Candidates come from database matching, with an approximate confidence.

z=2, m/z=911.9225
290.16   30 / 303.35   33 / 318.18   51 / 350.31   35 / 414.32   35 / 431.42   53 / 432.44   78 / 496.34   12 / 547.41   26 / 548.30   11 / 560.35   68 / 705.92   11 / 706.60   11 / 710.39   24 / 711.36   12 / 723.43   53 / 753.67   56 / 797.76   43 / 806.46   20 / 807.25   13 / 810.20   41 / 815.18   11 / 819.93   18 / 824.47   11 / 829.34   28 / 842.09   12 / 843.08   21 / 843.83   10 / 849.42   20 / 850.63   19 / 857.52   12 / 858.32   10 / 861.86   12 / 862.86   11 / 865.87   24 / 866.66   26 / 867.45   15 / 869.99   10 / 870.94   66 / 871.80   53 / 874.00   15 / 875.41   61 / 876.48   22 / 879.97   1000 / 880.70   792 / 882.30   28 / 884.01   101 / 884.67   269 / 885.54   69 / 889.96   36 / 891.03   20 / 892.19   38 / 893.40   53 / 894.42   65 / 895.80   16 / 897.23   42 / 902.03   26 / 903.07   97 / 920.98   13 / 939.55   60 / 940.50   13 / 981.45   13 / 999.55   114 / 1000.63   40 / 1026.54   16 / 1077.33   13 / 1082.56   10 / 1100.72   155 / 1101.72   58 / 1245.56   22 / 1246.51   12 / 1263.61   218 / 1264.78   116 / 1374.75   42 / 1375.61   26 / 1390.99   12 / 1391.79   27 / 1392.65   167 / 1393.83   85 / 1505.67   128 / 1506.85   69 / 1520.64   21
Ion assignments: 303.35 y2 +KR | 432.44 y3 +E | 547.41 y4 +D | 710.39 y5 +Y | 884.67 y7 +SS | 999.55 y8 +D | 1100.72 y9 +T | 1263.61 y10 +Y | 1392.65 y11 +E | 1505.67 y12 +L | 753.67 y12++ | 810.20 y13++ +L | 318.18 b2 +[+57.0215]-M[+15.9949]L | 431.42 b3 +L | 560.35 b4 +E | 723.43 b5 +Y | 939.55 b7 +TD | 1391.79 b11 | 1520.64 b12 +E | 1245.56 y10-H2O | 1374.75 y11-H2O | 290.16 a2 | 903.07 p-H2O++ | 548.30 y4 iso1 | 711.36 y5 iso1 | 885.54 y7 iso1 | 940.50 b7 iso1 | 1000.63 y8 iso1 | 1101.72 y9 iso1 | 1246.51 y10-H2O iso1 | 1264.78 y10 iso1 | 1393.83 y11 iso1 | 1506.85 y12 iso1
Putative peptide: [+57.0215]-M[+15.9949]LLEYTDSSYDEKR
How sure: probable
Formula: C77H119N19O30S; Calculated monoisotopic mass: 1821.8091 Da; Species: Mus musculus; Precursor neutral mass: 1821.830 Da; Residues the ladder does not order: K13-R14

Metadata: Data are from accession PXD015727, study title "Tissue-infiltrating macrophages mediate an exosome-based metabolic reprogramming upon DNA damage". This sample is of Mus musculus origin. Sample conditions: run type: fraction series; material: bone marrow-derived macrophage conditioned medium; medium: serum-free medium; time: 24 hours culture; extract: SDS-PAGE gel slices, in-gel trypsin digest. The proteins underwent trypsin digestion. Instrument: LTQ Orbitrap. Low-resolution MS/MS; allow 0.5 m/z on fragment masses.